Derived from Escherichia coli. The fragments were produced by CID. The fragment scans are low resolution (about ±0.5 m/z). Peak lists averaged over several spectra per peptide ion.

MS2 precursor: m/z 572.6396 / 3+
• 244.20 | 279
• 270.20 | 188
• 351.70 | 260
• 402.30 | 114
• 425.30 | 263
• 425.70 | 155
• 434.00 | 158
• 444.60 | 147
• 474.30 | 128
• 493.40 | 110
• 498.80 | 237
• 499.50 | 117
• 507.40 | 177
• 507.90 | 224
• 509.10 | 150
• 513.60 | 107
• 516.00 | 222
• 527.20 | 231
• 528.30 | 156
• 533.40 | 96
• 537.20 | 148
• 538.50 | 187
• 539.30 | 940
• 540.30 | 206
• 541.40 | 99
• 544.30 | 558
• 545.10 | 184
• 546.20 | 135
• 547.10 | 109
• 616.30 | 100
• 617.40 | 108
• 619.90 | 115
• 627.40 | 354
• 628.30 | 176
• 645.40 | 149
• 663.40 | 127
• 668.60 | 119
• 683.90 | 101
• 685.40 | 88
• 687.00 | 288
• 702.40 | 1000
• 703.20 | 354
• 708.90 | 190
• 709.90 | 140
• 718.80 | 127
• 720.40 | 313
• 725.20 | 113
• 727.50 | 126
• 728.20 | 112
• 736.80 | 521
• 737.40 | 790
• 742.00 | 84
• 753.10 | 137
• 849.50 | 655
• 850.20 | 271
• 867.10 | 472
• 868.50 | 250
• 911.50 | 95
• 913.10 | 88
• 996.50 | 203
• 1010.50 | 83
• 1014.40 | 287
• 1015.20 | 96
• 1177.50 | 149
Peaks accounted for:
y2+	244.20
y5++	270.20
y6++ or b7-H2O++	351.70
y8++ or b9-H2O++	498.80
b9++	507.90
y9++	527.20
y5+	539.30
y5+ 13C	540.30
b5-H2O+	544.30
y11++	627.40
b6+	663.40
y6-NH3+	685.40
y6+	702.40
y12++	708.90
b7+	720.40
b13++	736.80
y7+	849.50
y8+	996.50
b9+	1014.40
b10+	1177.50
ID: EGIYVTGFFYPVVPK
Posterior probability: 99%
Theoretical neutral mass: 1714.8970 Da | Protein: 2-amino-3-ketobutyrate coenzyme A ligase (kbl, P0AB77) | Location: 348-362 | Organism: Escherichia coli